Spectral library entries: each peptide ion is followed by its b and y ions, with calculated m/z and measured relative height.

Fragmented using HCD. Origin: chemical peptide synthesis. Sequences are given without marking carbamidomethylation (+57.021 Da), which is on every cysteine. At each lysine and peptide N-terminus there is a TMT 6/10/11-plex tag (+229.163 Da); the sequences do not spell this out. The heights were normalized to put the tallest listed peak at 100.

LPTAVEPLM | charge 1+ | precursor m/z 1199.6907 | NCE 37
	263.142: 7 <y2>
	343.254: 100 <b1>
	360.195: 8 <y3>
	440.307: 6 <b2>
	489.238: 1 <y4>
	541.355: 25 <b3>
	612.392: 65 <b4>
	711.460: 33 <b5>
	840.503: 27 <b6>
	857.444: 1 <y8>
	937.556: 4 <b7>
	1050.640: 1 <b8>

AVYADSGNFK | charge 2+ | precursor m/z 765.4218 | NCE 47
	301.207: 100 <b1>
	376.276: 14 <y1>
	400.276: 38 <b2>
	523.344: 6 <y2>
	563.339: 11 <b3>
	634.376: 3 <b4>
	637.387: 1 <y3>
	694.409: 2 <y4>
	749.403: 8 <b5>
	781.441: 4 <y5>
	836.435: 1 <b6>

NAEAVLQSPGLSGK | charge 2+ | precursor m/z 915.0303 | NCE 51
	344.213: 62 <b1>
	376.276: 7 <y1>
	415.250: 38 <b2>
	433.297: 8 <y2>
	520.329: 8 <y3>
	544.293: 100 <b3>
	615.330: 52 <b4>
	633.413: 1 <y4>
	690.435: 2 <y5>
	714.398: 14 <b5>
	787.488: 3 <y6>
	827.482: 2 <b6>

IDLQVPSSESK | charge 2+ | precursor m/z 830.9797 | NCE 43
	343.254: 18 <b1>
	376.276: 15 <y1>
	458.281: 100 <b2>
	463.308: 21 <y2>
	571.365: 36 <b3>
	592.350: 6 <y3>
	679.382: 8 <y4>
	699.424: 67 <b4>
	766.414: 6 <y5>
	798.492: 14 <b5>
	863.467: 49 <y6>
	962.536: 7 <y7>
	1090.594: 1 <y8>
	1203.678: 1 <y9>

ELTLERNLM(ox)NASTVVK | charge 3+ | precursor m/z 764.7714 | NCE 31
	359.213: 50 <b1>
	376.276: 100 <y1>
	472.297: 25 <b2>
	475.344: 75 <y2>
	486.290: 25 <b6^2+>
	574.413: 25 <y3>
	675.460: 50 <y4>
	730.392: 25 <b10^2+>
	739.422: 25 <y11^2+>
	762.492: 75 <y5>
	815.471: 25 <b5>
	833.529: 25 <y6>
	859.951: 25 <b13^2+>
	909.485: 50 <b14^2+>
	911.009: 25 <y14^2+>
	959.019: 50 <b15^2+>
	967.551: 50 <y15^2+>